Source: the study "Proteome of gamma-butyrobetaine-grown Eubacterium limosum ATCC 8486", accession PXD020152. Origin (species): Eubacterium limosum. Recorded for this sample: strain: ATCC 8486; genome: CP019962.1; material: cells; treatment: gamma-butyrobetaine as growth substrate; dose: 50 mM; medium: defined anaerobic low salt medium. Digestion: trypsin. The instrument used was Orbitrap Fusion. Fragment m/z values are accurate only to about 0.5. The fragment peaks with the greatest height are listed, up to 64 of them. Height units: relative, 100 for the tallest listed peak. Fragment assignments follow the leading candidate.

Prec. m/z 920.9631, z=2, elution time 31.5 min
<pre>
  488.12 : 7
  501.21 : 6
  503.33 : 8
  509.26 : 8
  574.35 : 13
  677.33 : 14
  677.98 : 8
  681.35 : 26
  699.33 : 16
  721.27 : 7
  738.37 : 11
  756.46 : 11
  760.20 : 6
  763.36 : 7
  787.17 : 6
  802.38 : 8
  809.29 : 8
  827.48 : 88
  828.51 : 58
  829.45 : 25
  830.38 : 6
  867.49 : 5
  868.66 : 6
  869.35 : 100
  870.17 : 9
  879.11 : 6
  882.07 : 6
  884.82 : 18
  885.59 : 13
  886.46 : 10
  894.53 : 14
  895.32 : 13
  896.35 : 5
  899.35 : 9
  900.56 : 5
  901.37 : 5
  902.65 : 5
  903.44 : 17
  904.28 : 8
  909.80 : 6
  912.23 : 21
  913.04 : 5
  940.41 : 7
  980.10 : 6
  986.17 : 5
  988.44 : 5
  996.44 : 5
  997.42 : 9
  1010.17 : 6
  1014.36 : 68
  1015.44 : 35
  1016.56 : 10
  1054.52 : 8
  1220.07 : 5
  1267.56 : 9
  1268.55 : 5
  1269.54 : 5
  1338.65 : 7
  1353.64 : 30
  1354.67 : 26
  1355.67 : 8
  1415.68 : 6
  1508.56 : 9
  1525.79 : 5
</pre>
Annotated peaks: 503.33 is y5, 574.35 is y6, 827.48 is y9, 940.41 is y10, 1054.52 is y11, 1353.64 is y14, 677.33 is y14^2, 1525.79 is y16, 763.36 is y16^2, 488.12 is b5, 787.17 is b8, 1014.36 is b10, 1267.56 is b13, 1338.65 is b14, 1508.56 is b16, 996.44 is b10-H2O, 997.42 is b10-NH3, 912.23 is p-H2O^2, 828.51 is y9 M+1, 1015.44 is b10 M+1, 1268.55 is b13 M+1, 1354.67 is y14 M+1
ID: ALMGDPSDNIPGVAGIGEK, probability 99%
PTMs: none; Chemical formula: C78H129N21O28S; Calculated monoisotopic mass: 1839.9037 Da; Precursor mass error: +4.3 ppm; Share of listed intensity explained: 49%; Cleavages seen: 8 of 18; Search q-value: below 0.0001; Taxon: Eubacterium limosum; Measured neutral mass: 1839.912 Da; Residues the ladder does not order: A1-M3, G4-D5, P6-D8, P11-V13, G15-I16, G17-K19